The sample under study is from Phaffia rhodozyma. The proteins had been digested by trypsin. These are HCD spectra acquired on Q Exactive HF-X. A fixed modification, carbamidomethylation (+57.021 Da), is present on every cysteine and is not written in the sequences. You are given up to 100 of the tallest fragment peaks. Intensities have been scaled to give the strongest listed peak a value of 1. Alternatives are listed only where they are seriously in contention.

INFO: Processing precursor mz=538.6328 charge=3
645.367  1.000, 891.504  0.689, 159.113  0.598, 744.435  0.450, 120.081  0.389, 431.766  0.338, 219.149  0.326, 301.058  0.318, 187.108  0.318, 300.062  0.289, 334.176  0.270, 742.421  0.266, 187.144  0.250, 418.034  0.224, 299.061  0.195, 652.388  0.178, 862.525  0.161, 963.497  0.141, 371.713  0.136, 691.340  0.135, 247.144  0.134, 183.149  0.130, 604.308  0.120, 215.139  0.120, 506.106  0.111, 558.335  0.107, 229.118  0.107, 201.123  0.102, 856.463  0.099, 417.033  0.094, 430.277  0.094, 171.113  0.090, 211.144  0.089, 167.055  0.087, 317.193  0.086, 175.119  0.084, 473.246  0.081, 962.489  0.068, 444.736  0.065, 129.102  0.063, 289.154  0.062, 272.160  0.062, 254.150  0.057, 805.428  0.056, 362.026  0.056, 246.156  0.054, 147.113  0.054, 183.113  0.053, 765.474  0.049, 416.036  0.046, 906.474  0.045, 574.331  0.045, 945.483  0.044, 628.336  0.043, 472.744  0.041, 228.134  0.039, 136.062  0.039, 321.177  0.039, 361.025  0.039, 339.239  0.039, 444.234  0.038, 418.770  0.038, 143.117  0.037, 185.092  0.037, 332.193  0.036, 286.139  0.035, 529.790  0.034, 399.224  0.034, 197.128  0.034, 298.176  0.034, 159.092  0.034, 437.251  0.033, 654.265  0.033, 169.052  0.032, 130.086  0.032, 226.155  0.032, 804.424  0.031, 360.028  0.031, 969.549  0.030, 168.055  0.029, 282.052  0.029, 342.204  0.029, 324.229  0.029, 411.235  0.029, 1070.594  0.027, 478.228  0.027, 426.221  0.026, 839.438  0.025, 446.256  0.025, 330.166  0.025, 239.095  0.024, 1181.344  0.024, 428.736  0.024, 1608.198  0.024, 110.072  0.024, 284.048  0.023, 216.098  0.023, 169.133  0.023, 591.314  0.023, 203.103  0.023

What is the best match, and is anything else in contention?
LDLTTTLNPAK[+114.0429]NAK [secure, 99%]

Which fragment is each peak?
{"645.367": "y5", "742.421": "y6", "371.713": "y6(2+)", "229.118": "b2", "201.123": "a2", "856.463": "y7", "129.102": "y1-H2O", "147.113": "y1", "574.331": "y4", "628.336": "y5-NH3", "332.193": "y3", "130.086": "y1-NH3", "969.549": "y8", "342.204": "b3", "1070.594": "y9", "839.438": "y7-NH3", "428.736": "y7(2+)"}
Probably co-isolated: SVFVSQLAAR/2 at m/z 539.31, with y1 175.119, b2 187.108, y2 246.156, y3 317.193, b3 334.176, y4 430.277, y5 558.335, y7 744.435, y8 891.504